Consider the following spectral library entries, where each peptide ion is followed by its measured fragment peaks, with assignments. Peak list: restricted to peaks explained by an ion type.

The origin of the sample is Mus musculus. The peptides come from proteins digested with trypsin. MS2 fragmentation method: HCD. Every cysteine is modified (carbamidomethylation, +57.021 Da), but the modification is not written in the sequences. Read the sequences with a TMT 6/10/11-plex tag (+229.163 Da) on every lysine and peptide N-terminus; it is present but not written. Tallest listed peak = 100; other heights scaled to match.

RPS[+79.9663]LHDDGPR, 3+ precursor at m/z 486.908
110.072 | 92% [immonium H]
112.088 | 26% [immonium R-NH3]
158.093 | 18% [y1-NH3]
175.119 | 37% [y1]
230.171 | 18% [whole tag]
255.146 | 8% [y2-NH3]
272.173 | 5% [y2]
276.677 | 21% [b3-H3PO4++]
312.167 | 5% [y3-NH3]
329.194 | 100% [y3]
348.658 | 5% [y6++]
401.748 | 6% [b5-H3PO4++]
444.221 | 22% [y4]
454.249 | 52% [precursor-H3PO4+++]
459.262 | 7% [b6-H3PO4++]
516.776 | 31% [b7-H3PO4++]
545.288 | 7% [b8-H3PO4++]
559.250 | 34% [y5]
696.307 | 6% [y6]
Posterior probability: 99%

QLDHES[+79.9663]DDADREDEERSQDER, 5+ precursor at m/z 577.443
102.056 | 16% [immonium E]
110.072 | 100% [immonium H]
112.088 | 8% [immonium R-NH3]
175.119 | 29% [y1]
230.171 | 11% [whole tag]
287.136 | 4% [y2-NH3]
304.162 | 67% [y2]
330.235 | 6% [a1]
358.230 | 22% [b1]
362.204 | 11% [b4++]
460.216 | 7% [y7++]
471.314 | 11% [b2]
483.552 | 5% [y11+++]
524.739 | 4% [y8++]
545.575 | 7% [y13+++]
545.907 | 8% [y13+++ iso1]
586.341 | 57% [b3]
616.270 | 4% [y5-H2O]
634.279 | 5% [y5]
Posterior probability: 95%

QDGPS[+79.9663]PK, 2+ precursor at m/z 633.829
230.171 | 60% [whole tag]
330.235 | 11% [a1]
358.229 | 21% [b1]
376.276 | 10% [y1]
473.258 | 48% [b2]
473.330 | 72% [y2]
530.279 | 14% [b3]
542.352 | 10% [y3-H3PO4]
584.842 | 100% [precursor-H3PO4++]
696.354 | 30% [b5-H3PO4]
696.426 | 13% [y5-H3PO4]
Posterior probability: 99%

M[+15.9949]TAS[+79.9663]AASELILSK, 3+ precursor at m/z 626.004
102.056 | 20% [immonium E]
189.088 | 6% [internal SE-CO]
199.072 | 17% [internal SE-H2O]
199.181 | 14% [internal LI-CO]
217.082 | 16% [internal SE]
227.176 | 6% [internal LI]
230.171 | 30% [whole tag]
376.277 | 45% [y1]
463.309 | 100% [y2]
478.255 | 6% [b2]
549.293 | 7% [b3]
576.393 | 85% [y3]
618.313 | 19% [b4-H3PO4]
689.351 | 30% [b5-H3PO4]
689.478 | 28% [y4]
760.386 | 13% [b6-H3PO4]
847.417 | 6% [b7-H3PO4]
858.367 | 10% [b6]
927.385 | 10% [b7-H2O]
976.464 | 26% [b8-H3PO4]
1056.428 | 7% [b8-H2O]
1074.441 | 11% [b8]
1089.547 | 10% [b9-H3PO4]
Posterior probability: 99%